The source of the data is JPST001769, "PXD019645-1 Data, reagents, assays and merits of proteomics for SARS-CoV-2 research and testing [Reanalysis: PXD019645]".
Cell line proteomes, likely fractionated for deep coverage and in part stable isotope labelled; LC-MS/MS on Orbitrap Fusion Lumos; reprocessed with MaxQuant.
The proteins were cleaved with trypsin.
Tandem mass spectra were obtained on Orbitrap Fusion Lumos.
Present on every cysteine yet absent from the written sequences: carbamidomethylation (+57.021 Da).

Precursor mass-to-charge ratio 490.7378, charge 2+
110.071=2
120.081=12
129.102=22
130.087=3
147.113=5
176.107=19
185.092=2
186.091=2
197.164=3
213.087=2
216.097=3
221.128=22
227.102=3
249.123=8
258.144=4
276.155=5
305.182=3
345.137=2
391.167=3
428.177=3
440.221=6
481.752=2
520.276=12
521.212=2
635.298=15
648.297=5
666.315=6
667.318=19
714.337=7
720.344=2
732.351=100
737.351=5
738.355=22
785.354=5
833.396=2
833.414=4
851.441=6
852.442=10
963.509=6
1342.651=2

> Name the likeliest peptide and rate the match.
FTPDSQTGK
Conf.: 0.99

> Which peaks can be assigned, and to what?
120.08: F immonium; 129.10: y_1-H2O; 130.09: y_1-NH3; 147.11: y_1; 185.09: int PD-CO; 213.09: int PD; 216.10: int SQ; 221.13: a_2; 249.12: b_2; 305.18: y_3; 428.18: int PDSQ; 520.28: y_5; 635.30: y_6; 714.34: y_7-H2O; 732.35: y_7; 833.40: y_8

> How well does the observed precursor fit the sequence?
Theoretical m/z 490.7378; mass error 0.0 ppm.

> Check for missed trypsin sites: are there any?
No, none.

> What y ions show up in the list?
y1, y3, y5, y6, y7 and y8.

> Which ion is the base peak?
m/z 732.351: y_7, the last 7 residues (PDSQTGK), charge 1+.